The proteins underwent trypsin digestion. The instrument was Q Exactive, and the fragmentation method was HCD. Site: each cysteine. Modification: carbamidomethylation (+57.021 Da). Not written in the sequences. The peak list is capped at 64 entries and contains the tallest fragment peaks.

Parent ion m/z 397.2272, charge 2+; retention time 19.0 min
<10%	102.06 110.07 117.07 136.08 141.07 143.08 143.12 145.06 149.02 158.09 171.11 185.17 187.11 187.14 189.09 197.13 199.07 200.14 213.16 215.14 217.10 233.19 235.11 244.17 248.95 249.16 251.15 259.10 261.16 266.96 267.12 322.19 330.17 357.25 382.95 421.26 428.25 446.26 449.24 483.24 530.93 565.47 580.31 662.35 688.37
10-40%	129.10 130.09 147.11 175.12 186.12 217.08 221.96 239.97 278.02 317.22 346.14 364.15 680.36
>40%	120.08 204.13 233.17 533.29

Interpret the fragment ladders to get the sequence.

The precursor has m/z 397.2272 and charge 2+, which gives a neutral mass of 792.440 Da.

y fragments, read from the C-terminus, starting with one water and one proton (19.018):
y1 147.11: +128.09 = K
y2 204.13: +57.02 = G
y3 317.22: +113.09 = L/I
y4 446.26: +129.04 = E
y5 533.29: +87.03 = S
y6 680.36: +147.07 = F
Going from the last y ion to the whole peptide (MH+): 113.09 = L/I

The peptide in the match is IFSEIGK, at 792.438 Da by calculation. Telling L from I takes more than these masses.

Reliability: 99%
What each peak is:
102.06	E immonium
120.08	F immonium
129.10	y1-H2O
130.09	y1-NH3
143.12	internal IG-CO
147.11	y1
171.11	internal IG
186.12	y2-H2O
187.11	y2-NH3
189.09	internal SE-CO
199.07	internal SE-H2O
204.13	y2
217.08	internal SE
217.10	internal FS-H2O
233.17	a2
235.11	internal FS
261.16	b2
317.22	y3
330.17	internal SEI
346.14	internal FSE-H2O
364.15	internal FSE
428.25	y4-H2O
446.26	y4
533.29	y5
662.35	y6-H2O
680.36	y6